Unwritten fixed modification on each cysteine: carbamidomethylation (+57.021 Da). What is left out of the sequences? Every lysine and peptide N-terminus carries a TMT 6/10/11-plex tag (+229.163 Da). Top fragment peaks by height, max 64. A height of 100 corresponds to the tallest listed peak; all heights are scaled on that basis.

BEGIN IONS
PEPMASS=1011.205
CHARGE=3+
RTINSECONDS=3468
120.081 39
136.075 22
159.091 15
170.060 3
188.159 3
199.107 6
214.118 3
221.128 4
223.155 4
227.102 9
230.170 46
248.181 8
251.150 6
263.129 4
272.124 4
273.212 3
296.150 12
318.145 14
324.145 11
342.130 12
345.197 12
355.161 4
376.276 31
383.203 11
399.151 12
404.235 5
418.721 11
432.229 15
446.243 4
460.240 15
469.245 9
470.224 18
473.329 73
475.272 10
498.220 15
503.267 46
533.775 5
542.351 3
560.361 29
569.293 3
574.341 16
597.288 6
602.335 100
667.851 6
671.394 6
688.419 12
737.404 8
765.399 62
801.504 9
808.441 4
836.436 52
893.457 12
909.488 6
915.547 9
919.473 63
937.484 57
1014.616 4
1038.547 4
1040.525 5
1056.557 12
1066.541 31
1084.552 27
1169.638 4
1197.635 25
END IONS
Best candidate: DSAVYATFLHWPEDGVVNLQSPK [0.99]
Modified residues: only the fixed ones
Chemical formula: C134[13C]8H213N31[15N]2O40
Theoretical neutral mass: 3030.5857 Da
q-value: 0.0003
Measured neutral mass: 3030.593 Da
Explained peaks:
120.081: Imm-F
136.075: Imm-Y
159.091: Imm-W
199.107: PE-CO internal
214.118: VN internal
223.155: LH-CO internal
227.102: PE internal
230.170: cleaved tag
251.150: LH internal
272.124: DGV internal
296.150: HW-CO internal
324.145: HW internal
342.130: PED internal
345.197: b1
376.276: y1
399.151: PEDG internal
404.235: a2
432.229: b2
473.329: y2
475.272: a3
498.220: PEDGV internal
503.267: b3
542.351: y3-H2O
560.361: y3
574.341: a4
597.288: PEDGVV internal
602.335: b4
667.851: b10^2
671.394: y4-NH3
688.419: y4
737.404: a5
765.399: b5
801.504: y5
808.441: a6
836.436: b6
909.488: a7
915.547: y6
919.473: b7-H2O
937.484: b7
1014.616: y7
1056.557: a8
1066.541: b8-H2O
1084.552: b8
1169.638: a9
1197.635: b9

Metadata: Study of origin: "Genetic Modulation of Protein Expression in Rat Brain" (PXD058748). The sample was taken from Rattus norvegicus. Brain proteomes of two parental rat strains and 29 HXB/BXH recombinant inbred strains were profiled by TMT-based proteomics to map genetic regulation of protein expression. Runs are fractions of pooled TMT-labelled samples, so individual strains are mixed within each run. Conditions of this sample: material: whole brain. Proteolysis: trypsin. The measurements used Orbitrap Fusion as the mass spectrometer and HCD for fragmentation.